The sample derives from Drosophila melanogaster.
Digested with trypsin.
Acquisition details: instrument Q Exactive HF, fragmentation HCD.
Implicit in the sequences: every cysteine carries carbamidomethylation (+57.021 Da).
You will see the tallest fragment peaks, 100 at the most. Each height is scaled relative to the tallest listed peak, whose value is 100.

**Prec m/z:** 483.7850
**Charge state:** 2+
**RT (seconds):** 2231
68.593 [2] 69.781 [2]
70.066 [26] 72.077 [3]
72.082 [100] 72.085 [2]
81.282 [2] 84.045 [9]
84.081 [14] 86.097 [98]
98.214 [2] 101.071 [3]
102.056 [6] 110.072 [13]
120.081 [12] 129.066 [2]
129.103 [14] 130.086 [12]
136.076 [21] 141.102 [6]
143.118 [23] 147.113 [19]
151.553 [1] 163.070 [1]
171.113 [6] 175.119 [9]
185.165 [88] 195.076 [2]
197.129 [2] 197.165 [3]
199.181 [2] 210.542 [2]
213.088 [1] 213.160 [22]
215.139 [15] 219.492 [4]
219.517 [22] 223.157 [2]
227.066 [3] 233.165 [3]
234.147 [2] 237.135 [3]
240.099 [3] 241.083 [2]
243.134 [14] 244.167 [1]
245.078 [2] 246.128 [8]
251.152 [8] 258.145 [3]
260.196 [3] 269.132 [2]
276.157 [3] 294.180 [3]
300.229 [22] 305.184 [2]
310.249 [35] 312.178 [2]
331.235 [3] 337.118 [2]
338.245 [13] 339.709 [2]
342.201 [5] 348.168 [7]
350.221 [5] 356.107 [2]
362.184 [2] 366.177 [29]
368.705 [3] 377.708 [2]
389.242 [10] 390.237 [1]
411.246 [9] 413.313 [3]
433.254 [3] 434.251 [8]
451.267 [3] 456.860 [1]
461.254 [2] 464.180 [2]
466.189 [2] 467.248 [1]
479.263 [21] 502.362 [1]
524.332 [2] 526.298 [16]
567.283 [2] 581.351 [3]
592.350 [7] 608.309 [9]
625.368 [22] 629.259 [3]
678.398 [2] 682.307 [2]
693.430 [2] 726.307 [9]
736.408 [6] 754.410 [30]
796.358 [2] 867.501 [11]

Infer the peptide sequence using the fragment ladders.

The precursor has m/z 483.7850 and charge 2+, which gives a neutral mass of 965.555 Da.

Starting from water plus a proton (19.018), the y series reads from the C-terminus:
y1 147.113: +128.095 = K
y2 276.157: +129.044 = E
y3 389.242: +113.085 = L/I
y4 526.298: +137.056 = H
y5 625.368: +99.070 = V
y6 754.410: +129.042 = E
y7 867.501: +113.091 = L/I
Taking the last y ion from MH+ leaves 99.06 = V

Reading the b ions from the N-terminus, with a proton (1.007) as the start:
b2 213.160: +212.153 = tentatively L/I + V, order unknown
b3 342.201: +129.041 = E

The spectrum matches VLEVHIEK, whose calculated mass is 965.555 Da. The steps do not tell L from I, so the letters chosen there are not shown by the ladders.

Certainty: secure, 99%
Interpreted peaks:
72.082 imm. V
84.045 imm. E-18
84.081 imm. K-17
86.097 imm. L/I
102.056 imm. E
110.072 imm. H
129.103 y(1)-18
130.086 y(1)-17
147.113 y(1)
185.165 a(2)
213.160 b(2)
215.139 internal LE-28
223.157 internal HI-28
237.135 internal VH
243.134 internal LE
251.152 internal HI
258.145 y(2)-18
276.157 y(2)
342.201 b(3)
348.168 internal EVH-18
350.221 internal VHI
366.177 internal EVH
368.705 y(6)-18^2
377.708 y(6)^2
389.242 y(3)
434.251 y(7)^2
479.263 internal LEVH
526.298 y(4)
625.368 y(5)
736.408 y(6)-18
754.410 y(6)
867.501 y(7)